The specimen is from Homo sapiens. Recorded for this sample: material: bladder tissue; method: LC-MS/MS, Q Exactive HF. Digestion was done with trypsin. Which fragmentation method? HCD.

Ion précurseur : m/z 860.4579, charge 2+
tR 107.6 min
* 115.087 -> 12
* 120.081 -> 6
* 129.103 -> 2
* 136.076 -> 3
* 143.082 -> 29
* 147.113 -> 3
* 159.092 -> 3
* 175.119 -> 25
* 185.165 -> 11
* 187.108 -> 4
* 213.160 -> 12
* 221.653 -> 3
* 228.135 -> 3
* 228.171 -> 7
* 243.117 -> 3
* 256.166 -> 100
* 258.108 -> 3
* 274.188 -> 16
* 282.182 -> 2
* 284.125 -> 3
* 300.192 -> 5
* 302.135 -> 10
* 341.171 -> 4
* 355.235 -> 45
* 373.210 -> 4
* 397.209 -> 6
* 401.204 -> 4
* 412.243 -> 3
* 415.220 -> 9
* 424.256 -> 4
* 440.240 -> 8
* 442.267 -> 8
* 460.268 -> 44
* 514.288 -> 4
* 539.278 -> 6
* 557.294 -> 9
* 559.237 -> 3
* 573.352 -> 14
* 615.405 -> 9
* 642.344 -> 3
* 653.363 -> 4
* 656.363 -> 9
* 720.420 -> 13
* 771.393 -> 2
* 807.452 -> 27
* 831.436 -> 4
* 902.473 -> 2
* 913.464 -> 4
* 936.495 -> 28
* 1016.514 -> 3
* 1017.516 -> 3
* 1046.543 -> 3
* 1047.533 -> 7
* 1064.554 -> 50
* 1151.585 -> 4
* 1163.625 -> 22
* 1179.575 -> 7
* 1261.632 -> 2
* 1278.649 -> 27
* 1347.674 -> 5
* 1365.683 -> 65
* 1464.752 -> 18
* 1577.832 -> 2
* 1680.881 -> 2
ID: (carb)-VIVSDVQESFIWVR (confident)
Modified residues: carbamylation on the N-terminus
Precursor error: +1.2 ppm
Share of listed intensity explained: 88%
Bond coverage: 13 of 13
Protein match: Splicing factor 3B subunit 3 (SF3B3, Q15393)
Protein positions: 1000-1013
Precursor neutral mass: 1718.901 Da
Ion assignments: 256.166 (b2), 1365.683 (y11), 1064.554 (y8), 355.235 (b3), 460.268 (y3), 143.082 (b1), 936.495 (y7), 1278.649 (y10), 807.452 (y6), 175.119 (y1), 1163.625 (y9), 1464.752 (y12), 274.188 (y2), 573.352 (y4), 720.420 (y5), 213.160 (IV internal), 115.087 (a1), 185.165 (IV-CO internal), 302.135 (VSD internal), 415.220 (IVSD internal), 656.363 (b6), 557.294 (b5), 442.267 (b4), 228.171 (a2), 1047.533 (y8-NH3), 539.278 (b5-H2O), 120.081 (immonium F), 1347.674 (y11-H2O), 300.192 (IVS internal), 401.204 (VSDV internal), 187.108 (VS internal), 913.464 (b8), 424.256 (b4-H2O), 284.125 (VSD-H2O internal), 228.135 (VQ internal), 1046.543 (y8-H2O), 159.092 (immonium W), 258.108 (QE internal), 282.182 (IVS-H2O internal), 1577.832 (y13), 1261.632 (y10-NH3)